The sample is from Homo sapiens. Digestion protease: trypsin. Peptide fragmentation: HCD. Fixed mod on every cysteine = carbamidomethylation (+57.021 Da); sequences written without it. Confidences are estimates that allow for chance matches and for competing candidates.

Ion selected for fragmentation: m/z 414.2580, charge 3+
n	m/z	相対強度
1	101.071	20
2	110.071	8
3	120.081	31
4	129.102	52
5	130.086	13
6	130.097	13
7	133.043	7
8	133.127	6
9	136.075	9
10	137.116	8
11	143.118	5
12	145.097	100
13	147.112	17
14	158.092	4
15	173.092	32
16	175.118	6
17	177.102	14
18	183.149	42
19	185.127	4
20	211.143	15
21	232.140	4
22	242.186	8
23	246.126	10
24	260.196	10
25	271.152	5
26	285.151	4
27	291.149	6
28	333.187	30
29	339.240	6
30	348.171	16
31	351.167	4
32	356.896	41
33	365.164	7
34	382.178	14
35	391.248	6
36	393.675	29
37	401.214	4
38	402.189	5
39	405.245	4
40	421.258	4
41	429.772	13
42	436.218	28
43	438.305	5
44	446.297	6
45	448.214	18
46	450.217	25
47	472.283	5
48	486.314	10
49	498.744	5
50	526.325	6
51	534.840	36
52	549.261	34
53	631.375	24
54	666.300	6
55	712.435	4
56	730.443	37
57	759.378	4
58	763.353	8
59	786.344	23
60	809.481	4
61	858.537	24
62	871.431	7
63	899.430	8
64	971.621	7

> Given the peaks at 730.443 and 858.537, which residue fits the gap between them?
The peaks are 128.094 apart, matching lysine (K) with residue mass 128.095.

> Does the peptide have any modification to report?
No, none to report.

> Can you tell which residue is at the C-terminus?
Lysine, written K.

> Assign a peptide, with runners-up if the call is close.
TAPLKVGQSVLK (99%)

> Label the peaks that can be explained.
101.071	imm. Q
129.102	y1-H2O
130.086	y1-NH3
145.097	a2
147.112	y1
173.092	b2
242.186	y2-H2O
260.196	y2
339.240	internal PLK
356.896	y10 3+
421.258	y8-NH3 2+
429.772	y8 2+
438.305	internal PLKV
446.297	y4
486.314	y9 2+
526.325	y10-NH3 2+
534.840	y10 2+
631.375	y6
712.435	y7-H2O
730.443	y7
858.537	y8
971.621	y9